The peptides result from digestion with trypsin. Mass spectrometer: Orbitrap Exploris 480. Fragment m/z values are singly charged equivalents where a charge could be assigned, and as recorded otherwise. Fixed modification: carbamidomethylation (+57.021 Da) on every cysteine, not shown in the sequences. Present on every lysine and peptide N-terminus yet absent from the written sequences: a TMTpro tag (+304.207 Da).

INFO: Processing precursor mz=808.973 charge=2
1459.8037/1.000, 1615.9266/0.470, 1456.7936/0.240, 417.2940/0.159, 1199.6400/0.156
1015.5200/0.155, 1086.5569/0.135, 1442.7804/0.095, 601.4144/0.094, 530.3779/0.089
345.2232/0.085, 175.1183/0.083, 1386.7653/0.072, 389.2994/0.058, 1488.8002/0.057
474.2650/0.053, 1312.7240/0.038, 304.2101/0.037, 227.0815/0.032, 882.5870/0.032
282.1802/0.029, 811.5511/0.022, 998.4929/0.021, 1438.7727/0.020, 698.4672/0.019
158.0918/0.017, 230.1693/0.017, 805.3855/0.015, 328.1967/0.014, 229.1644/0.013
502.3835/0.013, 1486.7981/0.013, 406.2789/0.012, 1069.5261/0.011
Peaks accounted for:
175.1183 → y1 +R
345.2232 → y3 +GL
474.2650 → y4 +E
805.3855 → y7 +AME
1015.5200 → y9 +PI
1086.5569 → y10 +A
1199.6400 → y11 +I
158.0918 → y1-NH3
328.1967 → y3-NH3
998.4929 → y9-NH3
1069.5261 → y10-NH3
282.1802 → internal IAP
Suggested sequence: LIAPIAMEEGLR (0.99)
Elemental formula: C66[13C]7H126N16[15N]2O20S
Backbone bonds with an ion: 7 of 11
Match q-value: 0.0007
Measured neutral mass: 1615.931 Da
Residues the ladder does not order: P4-I5, A6-E8, G10-L11